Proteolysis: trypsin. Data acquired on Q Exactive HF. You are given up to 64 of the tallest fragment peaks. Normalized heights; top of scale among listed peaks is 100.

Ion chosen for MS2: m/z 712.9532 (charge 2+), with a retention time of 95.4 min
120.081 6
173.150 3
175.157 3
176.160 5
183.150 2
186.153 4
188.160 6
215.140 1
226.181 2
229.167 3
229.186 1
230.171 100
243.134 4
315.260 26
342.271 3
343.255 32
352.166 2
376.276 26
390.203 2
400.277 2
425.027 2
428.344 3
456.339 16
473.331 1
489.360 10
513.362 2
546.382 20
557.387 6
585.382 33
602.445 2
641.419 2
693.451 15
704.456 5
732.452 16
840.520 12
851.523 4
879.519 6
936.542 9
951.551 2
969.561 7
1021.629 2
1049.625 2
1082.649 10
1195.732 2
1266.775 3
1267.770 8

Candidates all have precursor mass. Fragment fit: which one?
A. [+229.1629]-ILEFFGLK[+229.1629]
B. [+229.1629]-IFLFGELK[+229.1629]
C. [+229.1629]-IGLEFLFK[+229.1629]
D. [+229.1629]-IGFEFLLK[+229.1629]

Best fit: A
Counting the matched b and y ions gives 14 for A, 6 for B, 6 for C and 8 for D.

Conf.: 99%
Peaks accounted for: imm. F 120.081, int. LE-CO 215.140, intact tag 230.171, int. LE 243.134, a1 315.260, b1 343.255, int. FFG 352.166, y1 376.276, int. LEF 390.203, a2 428.344, b2 456.339, y2 489.360, y3 546.382, a3 557.387, b3 585.382, y4 693.451, a4 704.456, b4 732.452, y5 840.520, a5 851.523, b5 879.519, b6 936.542, y6-H2O 951.551, y6 969.561, a7 1021.629, b7 1049.625, y7 1082.649